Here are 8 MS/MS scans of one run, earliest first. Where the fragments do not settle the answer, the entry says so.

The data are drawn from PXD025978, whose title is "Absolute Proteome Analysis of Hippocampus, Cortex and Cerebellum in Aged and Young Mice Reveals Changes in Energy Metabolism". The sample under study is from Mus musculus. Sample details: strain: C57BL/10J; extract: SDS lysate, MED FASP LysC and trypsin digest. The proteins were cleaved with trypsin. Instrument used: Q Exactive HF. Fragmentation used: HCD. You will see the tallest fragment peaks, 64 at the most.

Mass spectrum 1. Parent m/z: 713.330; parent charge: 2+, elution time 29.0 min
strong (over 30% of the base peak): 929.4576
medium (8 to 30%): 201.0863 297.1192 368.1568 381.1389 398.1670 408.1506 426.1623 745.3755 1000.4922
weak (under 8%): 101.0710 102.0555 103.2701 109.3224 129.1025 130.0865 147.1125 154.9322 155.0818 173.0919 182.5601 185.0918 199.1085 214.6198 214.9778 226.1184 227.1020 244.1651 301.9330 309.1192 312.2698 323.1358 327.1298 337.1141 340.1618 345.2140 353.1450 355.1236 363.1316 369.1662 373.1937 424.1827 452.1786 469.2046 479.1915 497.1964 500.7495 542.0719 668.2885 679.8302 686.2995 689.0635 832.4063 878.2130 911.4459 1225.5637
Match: AED(-h2o)GAAPSPSSETPK - 90%
Modifications: dehydration on D3
Share of listed intensity explained: 75%
Protein match: Myristoylated alanine-rich C-kinase substrate (Marcks, P26645)
Order not shown by the fragments: A1-E2, D3-G4, P9-E12
Ion assignments:
102.0555,imm E
129.1025,y(1)-H2O
130.0865,y(1)-NH3
147.1125,y(1)
173.0919,a(2)
185.0918,internal PS
199.1085,internal TP
201.0863,b(2)
244.1651,y(2)
297.1192,internal D(-h2o)GAA
327.1298,a(4)
337.1141,b(4)-H2O
345.2140,y(3)
355.1236,b(4)
373.1937,y(7)++
398.1670,a(5)
408.1506,b(5)-H2O
426.1623,b(5)
469.2046,a(6)
479.1915,b(6)-H2O
497.1964,b(6)
500.7495,y(10)++
745.3755,y(7)
832.4063,y(8)
911.4459,y(9)-H2O
929.4576,y(9)
1000.4922,y(10)
1225.5637,y(13)

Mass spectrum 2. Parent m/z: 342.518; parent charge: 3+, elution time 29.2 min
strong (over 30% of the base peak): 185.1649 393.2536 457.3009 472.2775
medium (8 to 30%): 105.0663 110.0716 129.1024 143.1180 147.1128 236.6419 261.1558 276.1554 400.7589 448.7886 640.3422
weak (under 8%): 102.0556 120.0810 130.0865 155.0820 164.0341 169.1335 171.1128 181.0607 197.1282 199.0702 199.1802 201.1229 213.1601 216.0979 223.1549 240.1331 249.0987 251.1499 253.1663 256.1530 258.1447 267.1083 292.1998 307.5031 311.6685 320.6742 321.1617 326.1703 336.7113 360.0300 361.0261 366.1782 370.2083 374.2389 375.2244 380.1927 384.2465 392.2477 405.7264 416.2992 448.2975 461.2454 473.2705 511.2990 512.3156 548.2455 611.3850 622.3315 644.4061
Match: SQAVEHINK - 99%
Modifications: none
Share of listed intensity explained: 20%
Order not shown by the fragments: S1-Q2
Ion assignments:
102.0556,imm E
110.0716,imm H
129.1024,y(1)-H2O
130.0865,y(1)-NH3
147.1128,y(1)
199.0702,b(2)-NH3
216.0979,b(2)
256.1530,y(4)++
261.1558,y(2)
311.6685,y(5)-H2O++
320.6742,y(5)++
370.2083,y(6)++
374.2389,y(3)
405.7264,y(7)++
461.2454,y(8)-NH3++
511.2990,y(4)
622.3315,y(5)-H2O
640.3422,y(5)

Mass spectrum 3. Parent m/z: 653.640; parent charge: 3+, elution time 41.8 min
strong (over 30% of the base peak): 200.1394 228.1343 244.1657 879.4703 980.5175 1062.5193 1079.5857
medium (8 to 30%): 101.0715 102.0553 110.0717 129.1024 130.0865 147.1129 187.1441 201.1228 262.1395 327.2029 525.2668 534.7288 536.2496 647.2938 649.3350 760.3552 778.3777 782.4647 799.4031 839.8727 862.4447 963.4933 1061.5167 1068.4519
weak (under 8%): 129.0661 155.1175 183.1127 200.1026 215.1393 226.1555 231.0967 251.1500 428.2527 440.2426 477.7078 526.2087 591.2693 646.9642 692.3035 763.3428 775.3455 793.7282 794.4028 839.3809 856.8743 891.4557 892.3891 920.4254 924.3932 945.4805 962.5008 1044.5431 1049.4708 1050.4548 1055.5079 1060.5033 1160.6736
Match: TGVHHYSGN(deam)NIELGTACGK - 75%; TGVHHYSGNN(deam)IELGTACGK - 15%; another sequence or form - 10%
The peaks do not settle the modification site.
Protein match: Large ribosomal subunit protein eL30 (Rpl30, P62889)
Ion assignments, assuming the first:
102.0553,imm E
110.0717,imm H
129.1024,y(1)-H2O
130.0865,y(1)-NH3
147.1129,y(1)
477.7078,b(9)++
534.7288,b(10)++
536.2496,y(6)
591.2693,b(11)++
649.3350,y(7)
778.3777,y(8)
839.3809,b(8)
891.4557,y(9)
920.4254,y(18)-H2O++
1068.4519,b(10)

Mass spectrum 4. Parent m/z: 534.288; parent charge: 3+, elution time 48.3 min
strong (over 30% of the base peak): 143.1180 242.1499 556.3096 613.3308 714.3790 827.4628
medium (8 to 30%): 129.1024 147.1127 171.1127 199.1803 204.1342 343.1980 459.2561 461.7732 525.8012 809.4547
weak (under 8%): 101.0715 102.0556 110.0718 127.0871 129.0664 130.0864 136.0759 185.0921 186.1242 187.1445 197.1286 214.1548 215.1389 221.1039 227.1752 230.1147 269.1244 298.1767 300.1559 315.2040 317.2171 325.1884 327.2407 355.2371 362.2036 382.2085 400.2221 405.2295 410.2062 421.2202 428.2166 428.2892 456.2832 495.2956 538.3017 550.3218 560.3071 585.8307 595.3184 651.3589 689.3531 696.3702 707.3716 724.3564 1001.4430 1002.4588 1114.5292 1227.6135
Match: AVEMAAQRQADIIGK - 95%
Modifications: none
Share of listed intensity explained: 19%
Protein match: Glycerol-3-phosphate phosphatase (Pgp, Q8CHP8)
Order not shown by the fragments: A1-V2, A6-I12
Ion assignments:
101.0715,imm Q
102.0556,imm E
129.1024,y(1)-H2O
130.0864,y(1)-NH3
143.1180,a(2)
147.1127,y(1)
171.1127,b(2)
186.1242,y(2)-H2O
204.1342,y(2)
300.1559,b(3)
317.2171,y(3)
550.3218,y(10)++
585.8307,y(11)++
651.3589,y(12)++
707.3716,y(13)-NH3++

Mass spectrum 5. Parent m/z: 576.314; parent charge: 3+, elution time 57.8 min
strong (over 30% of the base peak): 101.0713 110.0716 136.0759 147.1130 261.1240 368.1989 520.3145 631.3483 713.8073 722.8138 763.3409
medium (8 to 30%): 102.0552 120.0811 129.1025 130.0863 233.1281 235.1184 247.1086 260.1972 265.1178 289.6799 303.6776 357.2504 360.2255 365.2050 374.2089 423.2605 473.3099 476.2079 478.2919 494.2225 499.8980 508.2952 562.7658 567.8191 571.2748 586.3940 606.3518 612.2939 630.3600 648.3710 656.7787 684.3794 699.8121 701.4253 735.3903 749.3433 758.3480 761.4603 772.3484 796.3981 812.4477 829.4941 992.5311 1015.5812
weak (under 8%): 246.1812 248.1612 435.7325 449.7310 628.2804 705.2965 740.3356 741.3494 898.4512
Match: ARHLQEYQDLLNVK - 99%
Modifications: none
Share of listed intensity explained: 38%
Protein match: Glial fibrillary acidic protein (Gfap, P03995)
Order not shown by the fragments: A1-H3
Ion assignments:
101.0713,imm Q
102.0552,imm E
110.0716,imm H
129.1025,y(1)-H2O
130.0863,y(1)-NH3
136.0759,imm Y
147.1130,y(1)
246.1812,y(2)
303.6776,b(5)++
360.2255,y(3)
365.2050,b(3)
368.1989,b(6)++
449.7310,b(7)++
473.3099,y(4)
478.2919,b(4)
562.7658,b(9)-NH3++
571.2748,b(9)++
586.3940,y(5)
606.3518,b(5)
701.4253,y(6)
735.3903,b(6)
812.4477,y(7)-NH3
898.4512,b(7)

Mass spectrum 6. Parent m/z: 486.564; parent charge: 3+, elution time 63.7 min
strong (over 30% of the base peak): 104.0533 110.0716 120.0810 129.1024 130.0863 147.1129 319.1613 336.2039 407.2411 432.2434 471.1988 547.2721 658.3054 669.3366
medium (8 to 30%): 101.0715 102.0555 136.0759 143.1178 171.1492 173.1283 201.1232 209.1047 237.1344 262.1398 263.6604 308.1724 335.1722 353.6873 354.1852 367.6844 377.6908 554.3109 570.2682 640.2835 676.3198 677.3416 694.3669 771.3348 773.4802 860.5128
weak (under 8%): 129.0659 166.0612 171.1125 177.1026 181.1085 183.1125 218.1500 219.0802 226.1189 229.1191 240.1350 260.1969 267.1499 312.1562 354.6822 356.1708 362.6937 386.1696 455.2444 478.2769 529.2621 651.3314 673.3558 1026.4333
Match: VVHAFDME(-h2o)DLGDK - 65%; VVHAFDMED(-h2o)LGDK - 25%
The peaks do not settle the modification site.
Protein match: CDGSH iron-sulfur domain-containing protein 1 (Cisd1, Q91WS0)
Ion assignments, assuming the first:
104.0533,imm M
110.0716,imm H
120.0810,imm F
129.1024,y(1)-H2O
130.0863,y(1)-NH3
143.1178,internal LG-CO
147.1129,y(1)
171.1125,internal LG
171.1492,a(2)
181.1085,internal HA-CO
201.1232,internal DL-CO
209.1047,internal HA
229.1191,internal DL
237.1344,internal VH
262.1398,y(2)
308.1724,internal VHA
319.1613,y(3)
335.1722,b(6)++
336.2039,b(3)
356.1708,internal HAF
386.1696,y(7)-H2O++
407.2411,b(4)
432.2434,y(4)
455.2444,internal VHAF
471.1988,internal HAFD
529.2621,y(5)-H2O
547.2721,y(5)
554.3109,b(5)
570.2682,b(10)++
651.3314,b(6)-H2O
658.3054,y(6)
669.3366,b(6)
771.3348,y(7)-H2O
1026.4333,b(9)

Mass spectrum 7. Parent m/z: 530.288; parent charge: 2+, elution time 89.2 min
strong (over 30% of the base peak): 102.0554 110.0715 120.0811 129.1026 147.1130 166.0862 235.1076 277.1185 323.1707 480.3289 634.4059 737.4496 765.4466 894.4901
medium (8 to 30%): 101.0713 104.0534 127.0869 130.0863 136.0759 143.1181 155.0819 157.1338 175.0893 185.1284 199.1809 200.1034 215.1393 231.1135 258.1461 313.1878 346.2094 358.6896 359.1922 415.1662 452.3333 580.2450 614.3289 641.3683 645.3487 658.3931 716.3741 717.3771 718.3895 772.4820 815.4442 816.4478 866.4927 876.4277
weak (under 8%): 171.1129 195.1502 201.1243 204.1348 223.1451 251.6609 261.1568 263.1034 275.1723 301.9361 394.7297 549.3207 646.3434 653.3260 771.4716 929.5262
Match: RPIIPGMEF - 95%
Modifications: none
Share of listed intensity explained: 41%
Order not shown by the fragments: R1-I4, P5-G6
Ion assignments:
102.0554,imm E
104.0534,imm M
120.0811,imm F
166.0862,y(1)
277.1185,y(2)-H2O
415.1662,internal PGME
452.3333,a(4)
480.3289,b(4)
580.2450,y(5)
634.4059,b(6)
737.4496,a(7)
765.4466,b(7)
866.4927,a(8)
894.4901,b(8)

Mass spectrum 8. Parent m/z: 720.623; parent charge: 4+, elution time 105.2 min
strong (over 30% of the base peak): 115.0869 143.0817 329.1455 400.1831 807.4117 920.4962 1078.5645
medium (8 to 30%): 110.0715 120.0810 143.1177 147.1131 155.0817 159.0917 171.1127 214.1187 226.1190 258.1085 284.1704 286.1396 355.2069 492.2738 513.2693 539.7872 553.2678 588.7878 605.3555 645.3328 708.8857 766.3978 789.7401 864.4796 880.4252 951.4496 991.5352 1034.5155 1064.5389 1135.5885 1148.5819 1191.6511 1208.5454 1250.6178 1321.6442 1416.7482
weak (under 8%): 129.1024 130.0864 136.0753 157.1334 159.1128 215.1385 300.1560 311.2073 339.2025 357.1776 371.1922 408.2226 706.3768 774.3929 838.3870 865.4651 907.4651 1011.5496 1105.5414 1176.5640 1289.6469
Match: (carb)-VADALASAAGHLDDLPGALSALSDLHAHK - 90%
Modifications: carbamylation on the N-terminus
Share of listed intensity explained: 69%
Protein match: Hemoglobin subunit alpha (Hba, P01942)
Order not shown by the fragments: S7-L15, P16-A18, S23-D24
Ion assignments:
110.0715,imm H
115.0869,a(1)
129.1024,y(1)-H2O
130.0864,y(1)-NH3
143.0817,b(1)
147.1131,y(1)
155.0817,internal PG
214.1187,b(2)
226.1190,internal PGA
258.1085,internal ADA
284.1704,y(2)
300.1560,internal DAL
329.1455,b(3)
339.2025,internal LPGA
355.2069,y(3)
371.1922,internal ADAL
400.1831,b(4)
492.2738,y(4)
513.2693,b(5)
539.7872,y(10)++
605.3555,y(5)
708.8857,y(14)++
789.7401,y(24)+++
807.4117,y(7)
920.4962,y(8)
991.5352,y(9)
1078.5645,y(10)
1148.5819,y(23)++
1191.6511,y(11)
1289.6469,b(27)-H2O++
1416.7482,y(14)